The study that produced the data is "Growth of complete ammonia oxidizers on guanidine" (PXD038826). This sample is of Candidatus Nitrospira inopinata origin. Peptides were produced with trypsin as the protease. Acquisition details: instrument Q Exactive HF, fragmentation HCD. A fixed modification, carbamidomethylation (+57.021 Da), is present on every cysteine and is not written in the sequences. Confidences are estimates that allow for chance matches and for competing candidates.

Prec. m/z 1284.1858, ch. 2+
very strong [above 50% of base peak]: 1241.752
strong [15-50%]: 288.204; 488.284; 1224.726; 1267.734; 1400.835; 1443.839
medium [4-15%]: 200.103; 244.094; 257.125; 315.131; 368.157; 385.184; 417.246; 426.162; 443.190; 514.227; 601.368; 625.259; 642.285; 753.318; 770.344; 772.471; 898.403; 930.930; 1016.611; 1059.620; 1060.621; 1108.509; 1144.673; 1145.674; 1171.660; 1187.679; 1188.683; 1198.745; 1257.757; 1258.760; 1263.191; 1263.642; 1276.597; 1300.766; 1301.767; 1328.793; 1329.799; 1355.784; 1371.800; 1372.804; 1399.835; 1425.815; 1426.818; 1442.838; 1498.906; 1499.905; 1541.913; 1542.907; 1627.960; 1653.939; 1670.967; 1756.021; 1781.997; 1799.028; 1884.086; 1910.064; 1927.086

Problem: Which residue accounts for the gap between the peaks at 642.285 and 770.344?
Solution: Gap 128.059: glutamine (Q), residue mass 128.059.

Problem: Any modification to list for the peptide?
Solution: Reportable modification: yes; carbamylation on K18.

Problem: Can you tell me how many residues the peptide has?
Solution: 23 residues in total.

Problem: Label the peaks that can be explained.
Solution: b2 at 200.103 | y2 at 288.204 | int NEA at 315.131 | int QQQ at 385.184 | y3 at 417.246 | b4-NH3 at 426.162 | b4 at 443.190 | y4 at 488.284 | b5 at 514.227 | y5 at 601.368 | b6-NH3 at 625.259 | b6 at 642.285 | b7-NH3 at 753.318 | b7 at 770.344 | y6 at 772.471 | b8 at 898.403 | y9 at 1059.620 | y9 isotope at 1060.621 | b10-NH3 at 1108.509 | y10 at 1187.679 | y10 isotope at 1188.683 | y11 at 1300.766 | y11 isotope at 1301.767 | y12 at 1371.800 | y12 isotope at 1372.804 | y13-NH3 at 1425.815 | y13-NH3 isotope at 1426.818 | y13 at 1442.838 | y13 isotope at 1443.839 | y14 at 1541.913

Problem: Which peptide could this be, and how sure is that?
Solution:
1) AQNEAQQQQVAALQSSLK(+43.01)LAELR (confidence 0.90)

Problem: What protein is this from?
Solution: Outer membrane protein OprM (oprM, A0A0S4KS28), residues 388 to 410.

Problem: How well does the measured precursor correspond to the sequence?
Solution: Expected m/z 1284.1804; deviation +4.2 ppm.

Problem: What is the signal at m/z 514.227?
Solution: The m/z 514.227 peak is b5, meaning the first 5 residues (AQNEA), charge 1+.

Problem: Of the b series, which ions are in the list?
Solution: b2, b4, b5, b6, b7 and b8.